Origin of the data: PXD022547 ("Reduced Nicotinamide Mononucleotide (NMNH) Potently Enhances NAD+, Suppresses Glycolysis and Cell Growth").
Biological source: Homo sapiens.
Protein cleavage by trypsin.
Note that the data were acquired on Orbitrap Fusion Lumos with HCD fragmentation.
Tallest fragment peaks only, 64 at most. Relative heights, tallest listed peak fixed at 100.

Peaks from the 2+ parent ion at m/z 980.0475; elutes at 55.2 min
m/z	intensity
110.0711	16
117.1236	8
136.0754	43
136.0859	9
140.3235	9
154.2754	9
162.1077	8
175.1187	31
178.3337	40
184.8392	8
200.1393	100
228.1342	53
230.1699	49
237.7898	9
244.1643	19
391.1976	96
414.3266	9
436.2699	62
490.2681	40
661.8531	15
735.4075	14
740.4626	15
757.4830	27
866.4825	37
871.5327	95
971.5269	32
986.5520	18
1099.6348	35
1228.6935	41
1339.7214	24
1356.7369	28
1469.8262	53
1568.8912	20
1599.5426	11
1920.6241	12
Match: NIYVLQELDNPGAK(+229.16)R (firm)
Modifications: a TMT 6/10/11-plex tag on K14
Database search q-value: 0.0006
Order taken from the database: N1-I2, P11-K14
Matched peaks: Imm-Y (136.0754), y1 (175.1187), a2 (200.1393), b2 (228.1342), intact tag (230.1699), b3 (391.1976), b4 (490.2681), y11++ (735.4075), y5-NH3 (740.4626), y5 (757.4830), y13++ (866.4825), y6 (871.5327), p-NH3++ (971.5269), y7 (986.5520), y8 (1099.6348), y9 (1228.6935), y10-NH3 (1339.7214), y10 (1356.7369), y11 (1469.8262), y12 (1568.8912)